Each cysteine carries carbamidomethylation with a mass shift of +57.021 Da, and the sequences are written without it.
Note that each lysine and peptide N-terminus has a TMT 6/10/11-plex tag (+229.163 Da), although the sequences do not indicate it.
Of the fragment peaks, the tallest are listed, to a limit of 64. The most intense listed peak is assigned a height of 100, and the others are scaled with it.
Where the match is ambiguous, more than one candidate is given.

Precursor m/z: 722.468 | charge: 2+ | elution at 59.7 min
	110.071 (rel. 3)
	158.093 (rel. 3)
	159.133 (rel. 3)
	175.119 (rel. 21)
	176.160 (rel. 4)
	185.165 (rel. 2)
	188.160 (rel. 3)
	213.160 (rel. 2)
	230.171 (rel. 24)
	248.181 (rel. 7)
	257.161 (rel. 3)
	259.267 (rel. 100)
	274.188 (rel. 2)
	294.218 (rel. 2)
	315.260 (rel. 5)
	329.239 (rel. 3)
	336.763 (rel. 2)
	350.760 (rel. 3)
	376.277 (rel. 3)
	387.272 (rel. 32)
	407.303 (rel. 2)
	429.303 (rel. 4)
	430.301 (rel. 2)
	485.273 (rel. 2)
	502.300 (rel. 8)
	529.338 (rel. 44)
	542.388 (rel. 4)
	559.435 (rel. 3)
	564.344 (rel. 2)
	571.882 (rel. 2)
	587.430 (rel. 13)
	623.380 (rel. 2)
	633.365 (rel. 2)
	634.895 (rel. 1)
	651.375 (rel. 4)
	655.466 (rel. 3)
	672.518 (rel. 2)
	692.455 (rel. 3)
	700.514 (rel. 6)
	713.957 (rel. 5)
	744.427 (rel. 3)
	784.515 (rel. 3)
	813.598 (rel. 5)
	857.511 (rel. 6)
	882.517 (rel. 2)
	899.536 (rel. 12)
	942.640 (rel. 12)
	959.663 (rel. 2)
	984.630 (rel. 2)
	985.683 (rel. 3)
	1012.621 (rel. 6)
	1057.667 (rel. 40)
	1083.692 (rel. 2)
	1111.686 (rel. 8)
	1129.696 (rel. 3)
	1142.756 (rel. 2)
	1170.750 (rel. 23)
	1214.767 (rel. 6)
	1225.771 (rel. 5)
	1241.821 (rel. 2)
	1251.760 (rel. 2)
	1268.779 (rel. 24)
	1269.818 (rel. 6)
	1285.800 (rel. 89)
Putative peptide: KIIEDLVR (prob. 0.99)
Mods: only the fixed ones
Chemical formula: C60[13C]8H120N14[15N]2O17
Share of listed intensity explained: 44%
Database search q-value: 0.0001
Species: Bacillus subtilis
Neutral mass: 1442.921 Da
Residues the ladder does not order: none
Annotation:
  529.338 b5^2
  1057.667 b5
  387.272 y3
  230.171 tag ion
  1170.750 b6
  175.119 y1
  587.430 b1
  942.640 b4
  502.300 y4
  1269.818 b7
  700.514 b2
  857.511 y7
  713.957 parent-NH3^2
  813.598 b3
  559.435 a1
  744.427 y6
  257.161 y2-NH3
  158.093 y1-NH3
  1241.821 a7
  274.188 y2
  1142.756 a6
  672.518 a2
  485.273 y4-NH3

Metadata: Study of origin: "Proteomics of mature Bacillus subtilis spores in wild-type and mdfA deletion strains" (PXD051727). The sample material stems from Bacillus subtilis PY79. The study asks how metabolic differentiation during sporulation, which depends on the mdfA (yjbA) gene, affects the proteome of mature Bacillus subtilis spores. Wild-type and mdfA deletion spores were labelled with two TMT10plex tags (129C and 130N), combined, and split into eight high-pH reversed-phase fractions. Sample conditions: strain: PY79; material: mature spores; extract: high pH reversed-phase peptide fraction; fraction: 5. The peptides come from proteins digested with trypsin. Recorded on Orbitrap Fusion.